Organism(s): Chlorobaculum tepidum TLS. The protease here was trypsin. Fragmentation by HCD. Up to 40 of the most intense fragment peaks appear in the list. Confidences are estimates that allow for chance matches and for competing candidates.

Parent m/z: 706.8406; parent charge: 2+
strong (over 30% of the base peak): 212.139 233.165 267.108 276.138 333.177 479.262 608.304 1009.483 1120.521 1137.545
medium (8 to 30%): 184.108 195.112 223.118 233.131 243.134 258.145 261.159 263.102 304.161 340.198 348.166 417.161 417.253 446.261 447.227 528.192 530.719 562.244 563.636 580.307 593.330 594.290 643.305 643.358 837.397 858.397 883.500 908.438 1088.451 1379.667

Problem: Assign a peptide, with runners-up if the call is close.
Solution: M[+15.9949]KQTAEDFLGEK
Estimated probability: 0.99
Runners-up: none

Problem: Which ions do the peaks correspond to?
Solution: b(2)-CH4SO 212.139 | y(2)-H2O 258.145 | b(2) 276.138 | y(3) 333.177 | b(3)-CH4SO 340.198 | internal-TAED 417.161 | y(4) 446.261 | internal-FLGE 447.227 | y(5) 593.330 | y(7) 837.397 | y(8) 908.438 | y(9) 1009.483 | y(10)-NH3 1120.521

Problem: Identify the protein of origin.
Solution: Chaperone protein DnaK (dnaK, Q8KEP3), residues 120 to 131.

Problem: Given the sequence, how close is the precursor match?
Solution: Taking 706.8399 as the calculated m/z, the error equals +0.9 ppm.

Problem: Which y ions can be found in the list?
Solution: y3, y4, y5, y7, y8 and y9.

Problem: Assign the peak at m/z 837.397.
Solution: The ion observed at m/z 837.397 is y(7). It represents the last 7 residues (EDFLGEK), charge 1+.